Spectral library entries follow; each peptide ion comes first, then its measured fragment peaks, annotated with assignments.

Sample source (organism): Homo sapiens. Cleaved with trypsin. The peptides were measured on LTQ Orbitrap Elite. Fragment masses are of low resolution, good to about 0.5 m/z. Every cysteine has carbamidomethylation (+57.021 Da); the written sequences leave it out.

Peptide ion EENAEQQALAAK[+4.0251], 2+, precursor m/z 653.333
222.08 14 y2+
293.13 39 y3+
355.10 39 b3-H2O+
398.15 8
406.27 22 y4+
426.13 40 b4-H2O+
477.34 30 y5+
520.32 8
524.29 22 y10++
538.19 12
555.19 27 b5-H2O+
560.13 10
605.43 37 y6+
620.84 15
627.00 16
634.49 20
635.59 67
640.70 10
644.07 100 precursor-H2O++
683.31 8 b6-H2O+
716.42 9 y7-NH3+
732.41 10
733.50 74 y7+
734.43 8 y7+ iso1
737.07 9
811.38 11 b7-H2O+
862.52 68 y8+
863.65 10 y8+ iso1
882.43 36 b8-H2O+
883.39 8
933.61 20 y9+
995.54 32 b9-H2O+
996.59 9 b9-H2O+ iso1
999.57 9
1013.56 18 b9+
1047.60 17 y10+
1066.48 19 b10-H2O+
1084.56 10 b10+
1137.56 16 b11-H2O+
1155.59 10 b11+
Probability correct: 99%

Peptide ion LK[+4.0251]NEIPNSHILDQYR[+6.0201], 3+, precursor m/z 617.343
201.01 2
246.08 4 b2+
357.12 4
360.19 2 b3+
458.24 2
459.30 2
472.19 9 y3+
473.25 2 y3+ iso1
489.19 3 b4+
505.36 3
510.29 3
519.30 7
573.89 7
576.12 13 b10++ or y9++
579.73 19 y14+++
598.95 15
602.49 8 b5+
605.33 10
608.21 16
625.01 20 y10++
663.45 2
681.65 20 y11++
690.00 5 b12++
700.38 15 y5+
701.41 4 y5+ iso1
735.27 4
737.39 5
740.78 7
745.93 13 y12++
794.62 9
803.14 100 y13++
804.32 3
812.35 4
813.30 10 y6+ or b7+
859.69 3
869.44 2
874.83 4
1037.69 2
1248.67 7 y10+
1249.65 3 y10+ iso1
Probability correct: 99%

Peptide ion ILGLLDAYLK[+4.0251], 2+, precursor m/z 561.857
199.05 16 a2+
227.11 18 b2+
228.05 2
284.12 9 b3+
369.22 12 a4+
370.17 2
374.38 4
397.19 12 b4+
398.21 3 b4+ iso1
399.23 2
427.20 2 y3+
482.28 3 a5+
498.28 4 y4+
505.27 6 y9++
510.35 10 b5+
543.36 3
544.27 3
551.96 3
553.03 8 precursor-H2O++
612.38 2
613.35 14 y5+
614.50 3 y5+ iso1
625.42 2 b6+
649.91 2
696.49 2 b7+
723.46 2
724.44 3
725.40 5
726.40 36 y6+
727.41 8 y6+ iso1
839.50 6 y7+
859.52 2 b8+
893.47 3
894.51 12
895.57 12
896.54 100 y8+
897.51 25 y8+ iso1
937.39 2
972.57 3 b9+
1009.64 5 y9+
Probability correct: 99%

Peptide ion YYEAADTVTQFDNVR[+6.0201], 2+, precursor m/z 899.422
509.24 20 b4-H2O+ or y4+
598.14 11 b5+
656.35 33 y5+
713.26 11 b6+
727.61 13 y13-H2O++
736.35 11 y13++
742.96 12
783.49 16
784.47 31 y6+
788.31 16
789.36 13
841.27 28
855.95 43
866.25 24
877.62 48
881.57 63
883.87 25
885.49 100 y7+
886.80 85
959.84 16
984.57 37 y8+
985.59 11 y8+ iso1
1011.73 12
1040.89 10
1077.31 16
1085.66 41 y9+
1098.53 12
1120.69 12
1124.47 12 b10-H2O+
1142.47 11 b10+
1200.63 42 y10+
1201.96 12
1221.39 35
1271.61 24 y11+ or b11-H2O+
1272.77 10
1274.50 13
1289.58 23 b11+
1290.40 34
1342.77 20 y12+
1617.67 10 b14+
Probability correct: 99%